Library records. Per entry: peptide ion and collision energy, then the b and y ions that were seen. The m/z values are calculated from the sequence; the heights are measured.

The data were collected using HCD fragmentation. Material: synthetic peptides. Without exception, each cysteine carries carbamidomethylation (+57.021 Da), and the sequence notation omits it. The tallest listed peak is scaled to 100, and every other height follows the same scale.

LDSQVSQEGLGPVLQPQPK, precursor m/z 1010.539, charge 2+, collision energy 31
147.113; 5 = y1
229.118; 18 = b2
244.166; 60 = y2
316.150; 4 = b3
372.224; 3 = y3
444.209; 26 = b4
469.277; 100 = y4
543.277; 20 = b5
597.336; 11 = y5
630.309; 4 = b6
710.420; 17 = y6
758.368; 5 = b7
887.411; 6 = b8
906.541; 26 = y8
944.432; 3 = b9
963.562; 54 = y9
1057.516; 5 = b10
1076.646; 7 = y10
1114.537; 3 = b11
1133.668; 34 = y11
1262.710; 17 = y12
1390.769; 6 = y13
1477.801; 30 = y14
1576.869; 7 = y15

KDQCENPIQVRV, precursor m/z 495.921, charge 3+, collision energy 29
118.086; 1 = y1
244.129; 2 = b2
251.161; 1 = y4(2+)
266.613; 1 = b4(2+)
274.187; 3 = y2
307.703; 1 = y5(2+)
331.134; 2 = b5(2+)
356.229; 27 = y6(2+)
372.188; 4 = b3
373.256; 11 = y3
388.156; 13 = b6(2+)
413.251; 1 = y7(2+)
436.682; 5 = b7(2+)
493.224; 1 = b8(2+)
501.314; 100 = y4
532.218; 6 = b4
614.398; 13 = y5
661.261; 8 = b5
684.838; 1 = b11(2+)
711.451; 19 = y6
775.304; 43 = b6
825.494; 1 = y7
872.357; 1 = b7
985.441; 1 = b8

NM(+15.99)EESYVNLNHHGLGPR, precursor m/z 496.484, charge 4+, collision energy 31
175.119; 3 = y1
262.086; 15 = b2
272.172; 3 = y2
318.682; 6 = y6(2+)
329.193; 11 = y3
334.186; 2 = y9(3+)
372.200; 5 = y10(3+)
387.212; 13 = y7(2+)
391.128; 8 = b3
405.223; 6 = y11(3+)
442.277; 4 = y4
444.233; 21 = y8(2+)
459.578; 3 = y12(3+)
488.588; 3 = y13(3+)
499.299; 28 = y5
500.775; 25 = y9(2+)
520.171; 12 = b4
531.602; 2 = y14(3+)
557.797; 100 = y10(2+)
607.203; 13 = b5
607.331; 31 = y11(2+)
636.358; 33 = y6
688.863; 6 = y12(2+)
732.379; 8 = y13(2+)
770.266; 6 = b6
773.417; 10 = y7
796.900; 2 = y14(2+)
887.459; 8 = y8
1000.544; 1 = y9
1114.586; 1 = y10

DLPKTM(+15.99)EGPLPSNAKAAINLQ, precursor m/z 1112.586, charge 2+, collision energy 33
147.076; 100 = y1
229.118; 32 = b2
260.160; 84 = y2
326.171; 18 = b3
374.203; 40 = y3
454.266; 11 = b4
487.287; 21 = y4
555.314; 63 = b5
558.325; 9 = y5
598.305; 3 = b11(2+)
629.362; 11 = y6
702.349; 26 = b6
734.361; 11 = b14(2+)
757.457; 41 = y7
828.494; 27 = y8
831.392; 30 = b7
833.927; 21 = b16(2+)
835.433; 4 = y16(2+)
869.446; 65 = b17(2+)
888.413; 13 = b8
925.988; 45 = b18(2+)
942.537; 16 = y9
983.009; 19 = b19(2+)
998.530; 61 = y19(2+)
1029.569; 8 = y10
1039.551; 11 = b20(2+)
1055.072; 10 = y20(2+)
1098.550; 52 = b10
1126.621; 94 = y11
1282.635; 5 = b12
1336.758; 12 = y13
1393.780; 17 = y14